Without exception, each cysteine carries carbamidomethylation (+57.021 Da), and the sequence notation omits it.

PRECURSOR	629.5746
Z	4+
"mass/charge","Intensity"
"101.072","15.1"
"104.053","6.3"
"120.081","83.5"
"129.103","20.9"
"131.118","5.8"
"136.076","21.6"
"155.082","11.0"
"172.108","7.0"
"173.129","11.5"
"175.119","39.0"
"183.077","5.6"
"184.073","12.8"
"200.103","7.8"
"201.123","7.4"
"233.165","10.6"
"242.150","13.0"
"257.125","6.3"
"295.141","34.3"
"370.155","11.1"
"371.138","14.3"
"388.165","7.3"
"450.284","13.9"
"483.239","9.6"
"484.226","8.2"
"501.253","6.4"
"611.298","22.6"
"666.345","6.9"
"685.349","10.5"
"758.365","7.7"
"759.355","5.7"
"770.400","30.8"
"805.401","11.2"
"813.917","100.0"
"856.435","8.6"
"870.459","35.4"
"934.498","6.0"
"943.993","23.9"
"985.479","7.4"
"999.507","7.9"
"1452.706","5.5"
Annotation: 175.119 is y1 +R, 450.284 is y3 +FK, 856.435 is y7, 985.479 is y8 +E, 685.349 is y11++ +LRD, 770.400 is y13++ +GI, 813.917 is y14++ +S, 870.459 is y15++ +L, 943.993 is y16++ +F, 200.103 is b2 +QA, 257.125 is b3 +G, 388.165 is b4 +M, 501.253 is b5 +L, 805.401 is y14-NH3++, 999.507 is y17-NH3++, 183.077 is b2-NH3, 370.155 is b4-H2O, 371.138 is b4-NH3, 483.239 is b5-H2O, 484.226 is b5-NH3, 611.298 is b6-H2O, 758.365 is b7-H2O, 759.355 is b7-NH3, 101.072 is a1, 172.108 is a2, 173.129 is internal LS-CO, 201.123 is internal LS, 242.150 is internal LQ, 104.053 is imm(M), 120.081 is imm(F), 136.076 is imm(Y)
Proposed peptide: QAGMLQFLSGILRDEGGYEFKR
Confidence: 99%
Lower-ranked matches: n/a
PTMs: none
Elemental formula: C112H175N31O33S
Calculated monoisotopic mass: 2514.2689 Da
Mass error: +0.1 ppm
Intensity explained: 83%
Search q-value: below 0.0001
Protein's organism: Neurospora crassa
Precursor neutral mass: 2514.269 Da
Residues whose order the peaks leave open: Q1-A2, G10-I11, L12-D14, G16-E19, F20-K21

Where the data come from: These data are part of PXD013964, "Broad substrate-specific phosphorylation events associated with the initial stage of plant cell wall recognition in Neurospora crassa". The specimen is from Neurospora crassa. Recorded for this sample: strain: FGSC 2489; genotype: wild type; medium: Vogel's salts, pre-grown on 2% sucrose; treatment: D-galacturonic acid + L-rhamnose; dose: 1 mM each; time: 2 minute. Digest: trypsin. Spectra from Q Exactive.